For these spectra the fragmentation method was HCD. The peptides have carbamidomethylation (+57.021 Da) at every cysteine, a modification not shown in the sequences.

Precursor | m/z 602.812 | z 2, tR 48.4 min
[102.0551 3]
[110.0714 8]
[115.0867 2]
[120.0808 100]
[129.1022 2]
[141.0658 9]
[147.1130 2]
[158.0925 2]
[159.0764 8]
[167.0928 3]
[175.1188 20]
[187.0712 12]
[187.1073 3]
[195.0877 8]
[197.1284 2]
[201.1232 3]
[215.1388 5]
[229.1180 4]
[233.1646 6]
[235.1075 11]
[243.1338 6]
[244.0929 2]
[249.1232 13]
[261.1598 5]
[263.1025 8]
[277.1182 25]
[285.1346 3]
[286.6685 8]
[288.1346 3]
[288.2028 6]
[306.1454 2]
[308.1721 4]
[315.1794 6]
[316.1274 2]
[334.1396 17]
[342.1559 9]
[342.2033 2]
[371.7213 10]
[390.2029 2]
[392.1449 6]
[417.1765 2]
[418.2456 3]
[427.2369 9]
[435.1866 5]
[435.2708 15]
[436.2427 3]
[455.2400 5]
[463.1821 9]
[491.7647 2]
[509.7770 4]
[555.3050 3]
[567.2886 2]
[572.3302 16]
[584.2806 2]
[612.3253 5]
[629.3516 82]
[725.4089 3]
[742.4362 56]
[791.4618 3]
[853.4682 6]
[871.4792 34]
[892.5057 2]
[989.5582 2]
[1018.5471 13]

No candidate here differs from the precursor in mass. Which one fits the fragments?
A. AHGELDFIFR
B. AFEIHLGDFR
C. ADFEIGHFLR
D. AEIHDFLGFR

C, i.e. ADFEIGHFLR. The number of matched b and y ions is 3 for A, 2 for B, 16 for C and 2 for D.

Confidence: almost certain
Ions assigned:
* 120.08 = imm. F
* 629.35 = y5
* 742.44 = y6
* 871.48 = y7
* 277.12 = internal FE
* 175.12 = y1
* 334.14 = b3
* 572.33 = y4
* 435.27 = y3
* 1018.55 = y8
* 249.12 = internal FE-CO
* 187.07 = b2
* 235.11 = internal DF-CO
* 371.72 = y6²⁺
* 342.16 = internal GHF
* 463.18 = b4
* 427.24 = y7-H2O²⁺
* 263.10 = internal DF
* 195.09 = internal GH
* 159.08 = a2
* 110.07 = imm. H
* 392.14 = internal DFE
* 315.18 = y5²⁺
* 853.47 = y7-H2O
* 288.20 = y2
* 233.16 = internal FL-CO
* 243.13 = internal EI
* 612.33 = y5-NH3
* 215.14 = internal EI-CO
* 261.16 = internal FL
* 435.19 = a4
* 455.24 = internal IGHF
* 509.78 = y8²⁺
* 308.17 = internal IGH
* 418.25 = y3-NH3
* 725.41 = y6-NH3
* 285.13 = internal HF
* 167.09 = internal GH-CO
* 555.31 = y4-NH3
* 436.24 = y7²⁺
* 102.06 = imm. E
* 306.15 = a3
* 390.20 = internal FEI
* 158.09 = y1-NH3
* 316.13 = b3-H2O
* 567.29 = y9²⁺